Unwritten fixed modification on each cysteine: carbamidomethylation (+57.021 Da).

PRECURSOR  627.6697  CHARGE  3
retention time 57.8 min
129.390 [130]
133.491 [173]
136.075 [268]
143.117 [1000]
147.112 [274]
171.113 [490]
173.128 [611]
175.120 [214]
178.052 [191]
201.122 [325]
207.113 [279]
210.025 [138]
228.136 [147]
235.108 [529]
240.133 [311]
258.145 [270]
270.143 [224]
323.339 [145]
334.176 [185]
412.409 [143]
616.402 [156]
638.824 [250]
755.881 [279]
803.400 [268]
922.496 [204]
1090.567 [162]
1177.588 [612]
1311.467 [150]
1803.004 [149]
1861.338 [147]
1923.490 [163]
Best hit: GLSISFVSTEEDEKVLK
Estimated probability: 0.99
Chemical formula: C83H137N19O30
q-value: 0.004
Protein's organism: Aspergillus brasiliensis
Neutral mass: 1879.987 Da
Fragment assignments: a2+ = 143.117, y10+ = 1177.588, internal LS-CO = 173.128, internal SF = 235.108, b2+ = 171.113, internal LS = 201.122, b3-H2O+ = 240.133, y13++ = 755.881, internal SF-CO = 207.113, y1+ = 147.112, b3+ = 258.145, y11++ = 638.824, internal SFV = 334.176, y9+ = 1090.567, y5+ = 616.402

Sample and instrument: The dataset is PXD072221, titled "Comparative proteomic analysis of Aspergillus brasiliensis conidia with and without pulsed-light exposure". The sample comes from Aspergillus brasiliensis CBS 101740. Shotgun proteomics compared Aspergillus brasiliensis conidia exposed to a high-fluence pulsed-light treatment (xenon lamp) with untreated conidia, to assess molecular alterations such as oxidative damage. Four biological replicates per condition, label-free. Protease used: trypsin. The measurements were made on Q Exactive HF.